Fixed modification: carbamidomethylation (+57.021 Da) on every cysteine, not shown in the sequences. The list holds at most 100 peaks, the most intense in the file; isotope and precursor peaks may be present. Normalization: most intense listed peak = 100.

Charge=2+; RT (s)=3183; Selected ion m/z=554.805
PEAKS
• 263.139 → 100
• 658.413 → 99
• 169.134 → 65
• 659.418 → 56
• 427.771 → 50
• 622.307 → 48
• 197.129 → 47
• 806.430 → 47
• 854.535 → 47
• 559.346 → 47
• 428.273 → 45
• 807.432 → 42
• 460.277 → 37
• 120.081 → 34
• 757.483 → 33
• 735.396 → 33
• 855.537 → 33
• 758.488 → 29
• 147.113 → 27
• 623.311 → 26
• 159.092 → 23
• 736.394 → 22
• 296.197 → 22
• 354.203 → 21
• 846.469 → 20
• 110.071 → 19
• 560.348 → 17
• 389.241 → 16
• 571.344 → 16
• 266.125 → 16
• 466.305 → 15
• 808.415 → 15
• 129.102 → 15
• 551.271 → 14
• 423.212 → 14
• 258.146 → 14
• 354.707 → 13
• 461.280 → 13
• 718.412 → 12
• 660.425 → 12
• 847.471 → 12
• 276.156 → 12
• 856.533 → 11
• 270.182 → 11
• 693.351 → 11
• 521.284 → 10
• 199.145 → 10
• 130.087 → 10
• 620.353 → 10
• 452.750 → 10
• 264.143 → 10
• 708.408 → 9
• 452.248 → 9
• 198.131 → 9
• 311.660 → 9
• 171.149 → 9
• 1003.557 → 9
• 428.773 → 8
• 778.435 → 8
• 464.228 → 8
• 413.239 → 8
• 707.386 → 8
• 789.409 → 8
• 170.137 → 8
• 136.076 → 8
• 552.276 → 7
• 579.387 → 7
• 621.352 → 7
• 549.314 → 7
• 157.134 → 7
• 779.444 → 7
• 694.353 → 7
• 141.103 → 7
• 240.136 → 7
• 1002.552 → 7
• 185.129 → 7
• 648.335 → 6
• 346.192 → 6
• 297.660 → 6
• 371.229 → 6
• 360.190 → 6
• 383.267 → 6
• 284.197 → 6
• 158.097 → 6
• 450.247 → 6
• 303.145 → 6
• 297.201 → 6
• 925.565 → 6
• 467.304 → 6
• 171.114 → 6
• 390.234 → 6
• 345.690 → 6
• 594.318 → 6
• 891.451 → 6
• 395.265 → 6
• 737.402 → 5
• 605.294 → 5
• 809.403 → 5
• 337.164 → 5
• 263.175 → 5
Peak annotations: 263.139 = y_2, 258.146 = b_2, 371.229 = b_3, 571.344 = b_5, 718.412 = b_6, 846.469 = b_7, 240.136 = b_2-H2O, 354.203 = b_3-NH3, 120.081 = imm(F), 264.143 = y_2 isotope, 847.471 = b_7 isotope
Call: KEITVFQPF
How sure: 99%
Lower-ranked matches: -
Formula: C54H81N11O14
Calculated monoisotopic mass: 1107.5964 Da
Bonds covered: 5 of 8
Neutral mass: 1107.595 Da
Peptide ends: one end was not made by the enzyme
Order taken from the database: K1-E2, T4-V5, P8-F9

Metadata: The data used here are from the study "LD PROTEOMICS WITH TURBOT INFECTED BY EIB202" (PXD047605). Sample source (organism): Scophthalmus maximus. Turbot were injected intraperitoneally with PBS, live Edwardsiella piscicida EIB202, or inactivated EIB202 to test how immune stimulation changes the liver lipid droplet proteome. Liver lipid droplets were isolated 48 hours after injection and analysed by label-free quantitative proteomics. Sample conditions: material: liver lipid droplets; time: 48 hours post-injection; treatment: PBS injection (control). Protease used: trypsin. Fragment spectra were generated by HCD and measured on Q Exactive HF.